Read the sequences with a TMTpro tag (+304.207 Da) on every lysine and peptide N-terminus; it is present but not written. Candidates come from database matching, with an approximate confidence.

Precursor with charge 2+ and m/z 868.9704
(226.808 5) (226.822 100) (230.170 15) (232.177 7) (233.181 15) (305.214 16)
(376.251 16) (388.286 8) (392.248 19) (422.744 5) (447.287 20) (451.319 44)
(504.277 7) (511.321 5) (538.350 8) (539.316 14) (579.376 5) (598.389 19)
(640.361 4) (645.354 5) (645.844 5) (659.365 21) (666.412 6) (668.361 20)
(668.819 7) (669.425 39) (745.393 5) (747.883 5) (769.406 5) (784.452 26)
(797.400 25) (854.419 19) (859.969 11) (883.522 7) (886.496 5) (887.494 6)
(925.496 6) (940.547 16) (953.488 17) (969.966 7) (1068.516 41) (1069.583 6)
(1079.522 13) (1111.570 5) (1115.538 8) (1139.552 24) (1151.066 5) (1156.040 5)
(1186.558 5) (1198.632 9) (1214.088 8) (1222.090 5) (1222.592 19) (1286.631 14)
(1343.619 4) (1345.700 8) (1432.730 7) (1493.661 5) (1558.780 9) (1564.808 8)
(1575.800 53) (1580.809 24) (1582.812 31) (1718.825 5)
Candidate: SFEEGVDAFK
ID confidence: high, 99%
Modified residues: only the fixed ones
Precursor error: -0.9 ppm
Share of listed intensity explained: 45%
Backbone bonds with an ion: 9 of 9
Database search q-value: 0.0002
Protein match: Putative periplasmic protease (Bd1271, Q6MNI3)
Position in protein: 107-116
Neutral mass: 1735.926 Da
Assigned peaks: y1 (451.319), y2 (598.389), y3 (669.425), y4 (784.452), y5 (883.522), y6 (940.547), y7 (1069.583), y8 (1198.632), y9 (1345.700), b1 (392.248), b2 (539.316), b3 (668.361), b4 (797.400), b5 (854.419), b6 (953.488), b7 (1068.516), b8 (1139.552), b9 (1286.631), a2 (511.321), a3 (640.361), a4 (769.406), a6 (925.496), prec-H2O++ (859.969), intact tag (305.214)

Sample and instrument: Species of origin: Bdellovibrio bacteriovorus HD100. Cleavage enzyme: trypsin. The spectra were recorded on Orbitrap Fusion Lumos.